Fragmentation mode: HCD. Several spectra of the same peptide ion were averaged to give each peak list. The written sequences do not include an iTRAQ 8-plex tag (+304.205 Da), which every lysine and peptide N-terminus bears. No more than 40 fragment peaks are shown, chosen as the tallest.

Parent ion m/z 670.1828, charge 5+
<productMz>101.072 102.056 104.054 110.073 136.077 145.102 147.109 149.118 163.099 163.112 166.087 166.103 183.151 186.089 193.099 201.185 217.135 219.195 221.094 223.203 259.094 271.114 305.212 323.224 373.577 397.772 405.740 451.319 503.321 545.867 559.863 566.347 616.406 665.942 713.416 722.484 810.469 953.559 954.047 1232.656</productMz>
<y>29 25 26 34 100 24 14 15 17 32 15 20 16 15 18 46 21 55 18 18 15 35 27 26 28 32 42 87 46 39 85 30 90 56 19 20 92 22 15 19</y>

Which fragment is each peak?
101.07: immonium Q, 104.05: immonium M, 136.08: immonium Y, 186.09: internal GQ, 193.10: internal GY-CO, 221.09: internal GY, 305.21: tag ion, 397.77: b2²⁺, 405.74: y4²⁺, 451.32: y1, 503.32: b4²⁺, 559.86: b5²⁺, 566.35: y2, 616.41: b6²⁺, 665.94: b7²⁺, 713.42: y3, 722.48: b8²⁺, 810.47: y4, 953.56: b12²⁺, 954.05: b12²⁺ M+1

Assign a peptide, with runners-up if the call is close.
GKPNIIVLTMDDLGYGQLPFDK
Probability correct: 99%

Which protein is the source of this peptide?
Uncharacterized sulfatase YdeN (ydeN, P77318), residues 56 to 77.

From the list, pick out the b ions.
b2, b4, b5, b6, b7, b8 and b12.

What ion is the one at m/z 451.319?
Peak at m/z 451.319, assigned y1: the last residue (K), charge 1+.